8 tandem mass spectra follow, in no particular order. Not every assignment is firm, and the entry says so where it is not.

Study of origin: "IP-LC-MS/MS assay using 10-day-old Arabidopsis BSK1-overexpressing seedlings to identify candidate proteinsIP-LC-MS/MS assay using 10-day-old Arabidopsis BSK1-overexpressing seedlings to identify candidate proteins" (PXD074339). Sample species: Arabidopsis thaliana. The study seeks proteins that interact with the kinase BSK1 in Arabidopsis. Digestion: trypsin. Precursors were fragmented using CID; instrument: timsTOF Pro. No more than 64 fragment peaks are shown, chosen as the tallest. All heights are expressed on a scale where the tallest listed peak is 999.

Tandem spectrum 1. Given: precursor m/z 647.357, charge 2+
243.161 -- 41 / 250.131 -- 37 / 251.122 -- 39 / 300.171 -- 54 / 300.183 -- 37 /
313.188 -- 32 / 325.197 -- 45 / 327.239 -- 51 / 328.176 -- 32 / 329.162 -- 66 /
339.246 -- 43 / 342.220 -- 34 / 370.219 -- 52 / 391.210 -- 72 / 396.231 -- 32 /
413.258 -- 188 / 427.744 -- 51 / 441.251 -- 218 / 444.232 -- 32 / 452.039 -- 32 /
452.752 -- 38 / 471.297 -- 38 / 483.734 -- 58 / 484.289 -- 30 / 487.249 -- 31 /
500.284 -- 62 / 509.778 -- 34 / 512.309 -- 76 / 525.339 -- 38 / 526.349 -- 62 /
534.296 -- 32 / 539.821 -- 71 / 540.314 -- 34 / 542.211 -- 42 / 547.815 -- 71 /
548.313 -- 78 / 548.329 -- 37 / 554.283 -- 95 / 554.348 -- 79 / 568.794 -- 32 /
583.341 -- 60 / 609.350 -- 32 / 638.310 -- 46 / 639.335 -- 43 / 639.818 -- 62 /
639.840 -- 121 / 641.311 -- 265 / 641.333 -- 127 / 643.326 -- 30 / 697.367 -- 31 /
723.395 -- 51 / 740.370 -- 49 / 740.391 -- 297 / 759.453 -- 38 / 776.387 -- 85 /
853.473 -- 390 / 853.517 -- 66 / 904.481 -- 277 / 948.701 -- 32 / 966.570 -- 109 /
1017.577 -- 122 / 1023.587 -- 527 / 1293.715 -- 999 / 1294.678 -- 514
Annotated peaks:
  554.283 y5
  641.311 y6 +S
  740.370 y7 +V
  853.473 y8 +I
  966.570 y9 +I
  1023.587 y10 +G
  547.815 y11^2+ +A
  583.341 y12^2+ +A
  441.251 b6
  413.258 a6
  1293.715 parent
  313.188 internal AAGI
  548.313 y11^2+ M+1
Best match: AGAAGIIVSNHGAR 90%
Monoisotopic mass: 1292.6949 Da
Bonds covered: 8 of 13

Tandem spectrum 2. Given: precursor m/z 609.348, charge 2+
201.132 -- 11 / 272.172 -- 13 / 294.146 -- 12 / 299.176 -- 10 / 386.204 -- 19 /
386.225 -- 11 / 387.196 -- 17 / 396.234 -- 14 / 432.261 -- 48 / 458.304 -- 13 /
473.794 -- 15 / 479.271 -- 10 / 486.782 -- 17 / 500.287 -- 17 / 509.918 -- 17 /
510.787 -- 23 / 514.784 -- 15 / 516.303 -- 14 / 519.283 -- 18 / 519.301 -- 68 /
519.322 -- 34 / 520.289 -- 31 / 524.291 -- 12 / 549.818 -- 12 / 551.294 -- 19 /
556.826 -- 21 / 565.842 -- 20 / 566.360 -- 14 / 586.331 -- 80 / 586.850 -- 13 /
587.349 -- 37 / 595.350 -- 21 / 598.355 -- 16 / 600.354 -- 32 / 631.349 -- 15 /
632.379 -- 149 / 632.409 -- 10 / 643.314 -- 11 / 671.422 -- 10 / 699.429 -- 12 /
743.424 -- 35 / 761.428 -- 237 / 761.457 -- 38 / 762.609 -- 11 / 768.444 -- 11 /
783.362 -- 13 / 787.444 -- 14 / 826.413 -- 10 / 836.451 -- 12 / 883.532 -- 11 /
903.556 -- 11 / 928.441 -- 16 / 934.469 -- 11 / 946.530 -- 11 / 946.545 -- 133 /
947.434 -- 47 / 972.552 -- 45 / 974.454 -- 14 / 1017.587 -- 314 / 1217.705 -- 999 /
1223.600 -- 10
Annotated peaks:
  432.261 y4
  519.283 y5 +S
  632.379 y6 +L
  761.428 y7 +E
  946.530 y8 +K(cam)
  1017.587 y9 +A
  565.842 y10^2+ +I
  586.331 b5
  743.424 y7-H2O
  500.287 y9-H2O^2+
  556.826 y10-H2O^2+
  768.444 b7-H2O
  600.354 parent-H2O^2+
  1217.705 parent
Best match: SIAK(cam)ELSGTVR 75%; else none of these 25%

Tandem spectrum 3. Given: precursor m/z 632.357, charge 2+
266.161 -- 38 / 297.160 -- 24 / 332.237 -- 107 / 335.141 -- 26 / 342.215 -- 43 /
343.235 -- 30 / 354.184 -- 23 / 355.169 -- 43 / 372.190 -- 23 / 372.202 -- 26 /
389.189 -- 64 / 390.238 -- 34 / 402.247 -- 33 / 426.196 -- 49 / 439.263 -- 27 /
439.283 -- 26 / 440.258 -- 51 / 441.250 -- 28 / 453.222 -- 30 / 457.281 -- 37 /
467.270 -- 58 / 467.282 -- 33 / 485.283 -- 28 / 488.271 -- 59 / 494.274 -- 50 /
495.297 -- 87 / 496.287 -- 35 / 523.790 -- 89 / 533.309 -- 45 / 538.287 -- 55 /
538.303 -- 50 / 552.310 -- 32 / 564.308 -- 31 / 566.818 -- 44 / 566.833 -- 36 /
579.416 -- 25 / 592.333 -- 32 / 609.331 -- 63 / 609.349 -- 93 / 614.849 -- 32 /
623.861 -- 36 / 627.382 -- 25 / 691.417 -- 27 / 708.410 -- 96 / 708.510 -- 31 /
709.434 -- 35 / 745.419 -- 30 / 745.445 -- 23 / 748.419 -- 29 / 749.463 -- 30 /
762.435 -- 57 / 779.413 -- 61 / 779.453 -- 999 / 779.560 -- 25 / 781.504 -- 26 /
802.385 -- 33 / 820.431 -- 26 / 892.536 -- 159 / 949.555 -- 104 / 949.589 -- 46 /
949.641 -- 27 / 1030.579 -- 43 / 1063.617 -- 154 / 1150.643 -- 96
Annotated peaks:
  332.237 y2 +K(cam)K
  495.297 y3 +Y
  609.331 y4 +N
  708.410 y5 +V
  779.453 y6 +A
  892.536 y7 +I
  949.555 y8 +G
  1063.617 y9 +N
  1150.643 y10 +S
  372.190 b4
  485.283 b5 +I
  762.435 y6-NH3
  523.790 y9-NH3^2+
  566.818 y10-H2O^2+
  297.160 b3-H2O
  354.184 b4-H2O
  355.169 b4-NH3
  467.270 b5-H2O
  538.303 b6-H2O
  457.281 a5
Best match: LSNGIAVNYK(cam)K 70%; else LSNGIAVNYKK(cam) 5%; else none of these 25%
Positional isomers that this scan does not fully resolve.

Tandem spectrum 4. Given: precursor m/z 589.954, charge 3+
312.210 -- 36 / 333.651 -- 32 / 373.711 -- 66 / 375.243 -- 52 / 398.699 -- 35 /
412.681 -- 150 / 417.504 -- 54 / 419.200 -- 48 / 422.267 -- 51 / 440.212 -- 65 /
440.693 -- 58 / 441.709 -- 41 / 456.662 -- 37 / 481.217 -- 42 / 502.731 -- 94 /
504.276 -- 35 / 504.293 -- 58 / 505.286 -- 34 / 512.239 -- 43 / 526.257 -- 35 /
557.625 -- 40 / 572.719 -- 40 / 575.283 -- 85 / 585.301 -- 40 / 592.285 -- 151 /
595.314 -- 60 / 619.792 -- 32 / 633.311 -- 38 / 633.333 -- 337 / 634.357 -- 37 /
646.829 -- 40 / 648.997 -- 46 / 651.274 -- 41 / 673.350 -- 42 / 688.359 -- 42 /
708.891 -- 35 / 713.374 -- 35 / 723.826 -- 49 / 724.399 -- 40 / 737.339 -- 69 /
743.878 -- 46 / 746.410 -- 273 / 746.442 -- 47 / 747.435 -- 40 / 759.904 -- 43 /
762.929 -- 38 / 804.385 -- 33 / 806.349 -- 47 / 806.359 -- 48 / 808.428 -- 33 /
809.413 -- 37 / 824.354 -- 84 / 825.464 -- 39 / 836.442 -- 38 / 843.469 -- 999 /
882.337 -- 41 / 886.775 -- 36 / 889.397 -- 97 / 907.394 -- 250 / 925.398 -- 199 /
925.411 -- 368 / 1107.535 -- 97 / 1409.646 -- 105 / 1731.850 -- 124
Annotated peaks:
  375.243 y3 +TVR
  504.276 y4 +E
  633.311 y5 +E
  746.410 y6 +I
  373.711 y6^2+
  843.469 y7 +P
  333.651 b5^2+
  824.354 b7 +AS
  412.681 b7^2+
  925.398 b8 +T
  825.464 y7-H2O
  806.349 b7-H2O
  907.394 b8-H2O
  502.731 b9-H2O^2+
Best match: C(cam)HRPDASTPIEETVR 90%
Monoisotopic mass: 1766.8370 Da
Bonds covered: 7 of 14
Species: Arabidopsis thaliana

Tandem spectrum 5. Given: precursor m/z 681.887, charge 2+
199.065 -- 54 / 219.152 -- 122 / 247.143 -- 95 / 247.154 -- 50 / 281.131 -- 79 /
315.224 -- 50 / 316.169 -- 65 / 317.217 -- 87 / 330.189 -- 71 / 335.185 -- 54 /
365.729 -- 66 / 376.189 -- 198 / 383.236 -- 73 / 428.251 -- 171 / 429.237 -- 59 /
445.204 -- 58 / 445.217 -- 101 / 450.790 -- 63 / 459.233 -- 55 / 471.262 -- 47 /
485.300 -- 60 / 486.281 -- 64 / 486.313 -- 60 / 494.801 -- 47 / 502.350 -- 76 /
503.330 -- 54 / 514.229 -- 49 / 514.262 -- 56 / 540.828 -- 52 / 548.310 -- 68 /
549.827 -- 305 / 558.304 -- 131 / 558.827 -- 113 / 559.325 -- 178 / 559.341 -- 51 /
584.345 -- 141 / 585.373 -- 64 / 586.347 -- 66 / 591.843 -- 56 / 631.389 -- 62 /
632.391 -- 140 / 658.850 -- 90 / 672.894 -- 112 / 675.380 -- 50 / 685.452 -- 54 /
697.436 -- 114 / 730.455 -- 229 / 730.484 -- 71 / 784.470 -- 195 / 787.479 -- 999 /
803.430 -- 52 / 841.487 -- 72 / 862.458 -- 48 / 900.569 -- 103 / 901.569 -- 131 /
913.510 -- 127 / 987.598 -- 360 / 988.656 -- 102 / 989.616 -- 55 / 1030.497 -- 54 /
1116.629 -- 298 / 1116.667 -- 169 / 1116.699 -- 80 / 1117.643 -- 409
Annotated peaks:
  317.217 y3 +IGK
  502.350 y4 +K(cam)
  631.389 y5 +E
  730.455 y6 +V
  365.729 y6^2+
  787.479 y7 +G
  900.569 y8 +L
  450.790 y8^2+
  987.598 y9 +S
  1116.629 y10 +E
  558.827 y10^2+
  247.143 b2 +FV
  376.189 b3 +E
  485.300 y4-NH3
  549.827 y10-H2O^2+
  445.204 b4-H2O
  558.304 b5-H2O
  219.152 a2
  672.894 parent-H2O^2+
  429.237 internal VESL
  471.262 internal GVEK(cam)
Best match: FVESLGVEK(cam)IGK 65%; else FVESLGVE(cam)KIGK 5%; else none of these 30%
Positional isomers that this scan does not fully resolve.

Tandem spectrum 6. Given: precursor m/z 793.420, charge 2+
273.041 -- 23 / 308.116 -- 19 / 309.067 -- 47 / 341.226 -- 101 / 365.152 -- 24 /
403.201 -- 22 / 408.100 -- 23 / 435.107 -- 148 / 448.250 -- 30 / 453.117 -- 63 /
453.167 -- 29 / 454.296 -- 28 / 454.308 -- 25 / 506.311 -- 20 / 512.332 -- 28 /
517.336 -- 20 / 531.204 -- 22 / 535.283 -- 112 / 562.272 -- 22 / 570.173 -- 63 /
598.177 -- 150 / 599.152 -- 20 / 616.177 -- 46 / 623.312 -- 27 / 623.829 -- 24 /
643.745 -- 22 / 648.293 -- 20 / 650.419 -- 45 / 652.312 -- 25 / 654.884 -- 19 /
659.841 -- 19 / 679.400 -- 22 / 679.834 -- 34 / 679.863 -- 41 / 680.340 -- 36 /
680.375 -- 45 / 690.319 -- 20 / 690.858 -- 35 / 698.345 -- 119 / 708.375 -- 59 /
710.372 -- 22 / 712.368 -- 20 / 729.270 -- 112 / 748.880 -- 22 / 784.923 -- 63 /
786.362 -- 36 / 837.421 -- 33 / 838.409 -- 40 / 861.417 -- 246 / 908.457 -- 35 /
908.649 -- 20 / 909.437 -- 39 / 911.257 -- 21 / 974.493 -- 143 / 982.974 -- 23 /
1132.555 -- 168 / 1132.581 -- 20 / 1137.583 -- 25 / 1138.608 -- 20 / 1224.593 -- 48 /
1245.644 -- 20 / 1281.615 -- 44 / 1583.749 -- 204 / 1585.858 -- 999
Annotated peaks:
  708.375 y6
  837.421 y7 +E
  908.457 y8 +A
  1132.555 y10 +SH
  1245.644 y11 +I
  679.863 y12^2+ +L
  341.226 b3 +NLL
  454.308 b4 +I
  784.923 parent-NH3^2+
  1585.858 parent
Best match: NLLISHAEAVEAYR 90%
Monoisotopic mass: 1584.8260 Da
Bonds covered: 6 of 13

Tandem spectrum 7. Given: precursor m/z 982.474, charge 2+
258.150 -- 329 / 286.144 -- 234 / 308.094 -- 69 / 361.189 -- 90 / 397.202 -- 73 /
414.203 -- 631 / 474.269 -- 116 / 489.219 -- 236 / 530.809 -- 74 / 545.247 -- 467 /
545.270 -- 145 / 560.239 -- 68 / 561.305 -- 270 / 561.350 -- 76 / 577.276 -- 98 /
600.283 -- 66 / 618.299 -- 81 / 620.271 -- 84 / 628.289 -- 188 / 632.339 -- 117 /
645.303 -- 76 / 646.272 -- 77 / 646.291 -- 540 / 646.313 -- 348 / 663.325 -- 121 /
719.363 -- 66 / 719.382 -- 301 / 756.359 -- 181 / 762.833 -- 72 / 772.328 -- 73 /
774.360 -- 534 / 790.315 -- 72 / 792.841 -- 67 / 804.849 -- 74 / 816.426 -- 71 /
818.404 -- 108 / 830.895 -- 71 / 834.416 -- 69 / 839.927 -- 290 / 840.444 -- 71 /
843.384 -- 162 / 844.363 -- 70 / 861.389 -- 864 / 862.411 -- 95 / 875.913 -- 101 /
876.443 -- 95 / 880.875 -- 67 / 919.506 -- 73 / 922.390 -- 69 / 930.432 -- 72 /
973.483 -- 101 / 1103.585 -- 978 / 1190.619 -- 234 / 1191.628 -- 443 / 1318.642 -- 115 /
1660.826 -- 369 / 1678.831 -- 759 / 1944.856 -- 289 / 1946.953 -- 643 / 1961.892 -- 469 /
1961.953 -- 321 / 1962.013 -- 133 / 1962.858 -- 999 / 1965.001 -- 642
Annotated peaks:
  1190.619 y12
  1678.831 y16
  839.927 y16^2+
  286.144 b2 +(cam)-DI
  414.203 b3 +Q
  545.247 b4 +M
  646.291 b5 +T
  774.360 b6 +Q
  1660.826 y16-H2O
  830.895 y16-H2O^2+
  628.289 b5-H2O
  756.359 b6-H2O
  258.150 a2
  618.299 a5
  973.483 parent-H2O^2+
  489.219 internal QMTQ
Best match: (cam)-DIQMTQTPSSLSASLGDR 40%; else none of these 60%

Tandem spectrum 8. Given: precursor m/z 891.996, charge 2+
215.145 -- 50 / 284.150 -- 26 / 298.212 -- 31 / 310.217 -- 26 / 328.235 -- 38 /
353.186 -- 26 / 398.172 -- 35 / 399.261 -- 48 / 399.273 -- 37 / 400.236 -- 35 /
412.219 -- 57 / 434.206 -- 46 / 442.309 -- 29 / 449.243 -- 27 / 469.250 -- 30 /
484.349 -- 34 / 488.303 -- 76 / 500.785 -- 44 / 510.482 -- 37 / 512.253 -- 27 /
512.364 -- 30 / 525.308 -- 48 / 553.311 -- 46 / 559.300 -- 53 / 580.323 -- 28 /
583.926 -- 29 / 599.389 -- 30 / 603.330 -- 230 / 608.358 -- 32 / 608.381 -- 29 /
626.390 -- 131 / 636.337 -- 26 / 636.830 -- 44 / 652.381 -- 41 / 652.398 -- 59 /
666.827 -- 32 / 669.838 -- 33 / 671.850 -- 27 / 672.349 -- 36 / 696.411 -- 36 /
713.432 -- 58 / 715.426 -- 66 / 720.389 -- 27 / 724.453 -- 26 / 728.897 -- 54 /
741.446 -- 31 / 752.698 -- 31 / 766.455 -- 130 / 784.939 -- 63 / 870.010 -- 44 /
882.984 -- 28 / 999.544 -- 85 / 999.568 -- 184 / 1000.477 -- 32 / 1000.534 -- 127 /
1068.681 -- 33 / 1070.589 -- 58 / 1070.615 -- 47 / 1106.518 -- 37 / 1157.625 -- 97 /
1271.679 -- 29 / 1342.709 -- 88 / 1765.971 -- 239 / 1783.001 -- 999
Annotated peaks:
  488.303 y4
  603.330 y5 +N(deam)
  999.544 y8 +PWI
  1070.589 y9 +A
  1157.625 y10 +S
  1271.679 y11 +N
  636.337 y11^2+
  1342.709 y12 +A
  671.850 y12^2+
  784.939 y14^2+ +IL
  215.145 b2 +TI
  626.390 b6
  713.432 b7 +S
  310.217 b3-H2O
  608.381 b6-H2O
  696.411 b7-NH3
  766.455 b8-H2O
  882.984 parent-H2O^2+
  1783.001 parent
  672.349 y12^2+ M+1
Best match: TIILANSAPWIN(deam)GKQR 98%
Monoisotopic mass: 1781.9788 Da
Bonds covered: 8 of 15